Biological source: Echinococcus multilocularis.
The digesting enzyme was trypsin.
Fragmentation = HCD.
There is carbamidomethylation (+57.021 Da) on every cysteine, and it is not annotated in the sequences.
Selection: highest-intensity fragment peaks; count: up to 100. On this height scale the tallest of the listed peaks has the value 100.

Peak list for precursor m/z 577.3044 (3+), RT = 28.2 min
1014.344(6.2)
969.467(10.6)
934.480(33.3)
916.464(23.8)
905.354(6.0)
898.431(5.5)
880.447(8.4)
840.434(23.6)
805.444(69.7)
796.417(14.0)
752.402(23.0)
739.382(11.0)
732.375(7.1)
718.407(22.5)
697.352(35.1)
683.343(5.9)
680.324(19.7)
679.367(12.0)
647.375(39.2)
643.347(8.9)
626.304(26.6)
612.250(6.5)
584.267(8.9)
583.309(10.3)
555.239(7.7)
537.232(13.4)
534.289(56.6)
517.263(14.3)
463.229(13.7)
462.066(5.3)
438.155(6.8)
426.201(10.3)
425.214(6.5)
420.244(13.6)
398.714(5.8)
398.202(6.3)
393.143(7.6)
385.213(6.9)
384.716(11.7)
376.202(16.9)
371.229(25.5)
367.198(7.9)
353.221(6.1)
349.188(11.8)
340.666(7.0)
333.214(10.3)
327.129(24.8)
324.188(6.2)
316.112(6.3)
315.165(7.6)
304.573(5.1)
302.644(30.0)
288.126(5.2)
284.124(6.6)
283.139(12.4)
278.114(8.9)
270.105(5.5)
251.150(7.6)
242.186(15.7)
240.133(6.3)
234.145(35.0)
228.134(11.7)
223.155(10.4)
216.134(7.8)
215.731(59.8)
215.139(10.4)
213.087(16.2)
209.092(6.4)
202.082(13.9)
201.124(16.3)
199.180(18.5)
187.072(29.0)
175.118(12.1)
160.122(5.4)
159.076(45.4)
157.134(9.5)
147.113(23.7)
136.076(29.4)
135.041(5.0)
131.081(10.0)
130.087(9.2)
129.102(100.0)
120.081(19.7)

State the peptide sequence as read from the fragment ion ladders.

Precursor: m/z 577.3044; charge: 3+; neutral mass: 1728.891 Da.

y-ion series, C-terminus onward, starting at 19.018 (water plus a proton):
y1 147.113: +128.095 = K
y2 234.145: +87.032 = S
y3 333.214: +99.069 = V
y4 420.244: +87.030 = S
y5 534.289: +114.045 = N
y6 647.375: +113.086 = L/I
y7 718.407: +71.032 = A
y8 805.444: +87.037 = S
y9 934.480: +129.036 = E
Last y -> MH+ (whole peptide): 795.42 = a stretch that the mass alone does not identify

b ladder, read from the N-terminal end, beginning with a proton (1.007):
b2 242.186: +241.179 = a gap (could be K + L/I, in either order)
b3 371.229: +129.043 = E
b5 583.309: +212.080 = a gap (could be D + P, in either order)
b6 697.352: +114.043 = N
b7 796.417: +99.065 = V

Partial sequence: [241.179]E[212.080]NVESALNSVSK. Each L may be isoleucine.

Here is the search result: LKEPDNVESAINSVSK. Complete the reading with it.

- LK: calculated 241.179, observed 241.179
- PD: calculated 212.080, observed 212.080
Whole peptide: calculated 1728.889 Da, measured 1728.891.

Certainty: firm, 99%
Peak annotations:
y1-H2O	129.102
y8	805.444
y5	534.289
y6	647.375
b6	697.352
y2	234.145
y9	934.480
b3	371.229
int(PDN)	327.129
y9-H2O	916.464
y1	147.113
y7	718.407
b6-NH3	680.324
b2	242.186
y5-NH3	517.263
b7	796.417
b8++	463.229
y4	420.244
y3	333.214
int(PDNV)	426.201
b5	583.309
y1-NH3	130.087
y2-H2O	216.134
int(PDNVE)	555.239
int(INS)	315.165
b6-NH3++	340.666
y6++	324.188
b3-H2O	353.221
b7++	398.714
Another precursor seems to contribute: DAETLYNAMK, 2+, precursor 578.27. Ions: b2 187.072, b3 316.112, y3 349.188, y6 739.382, y7 840.434, y8 969.467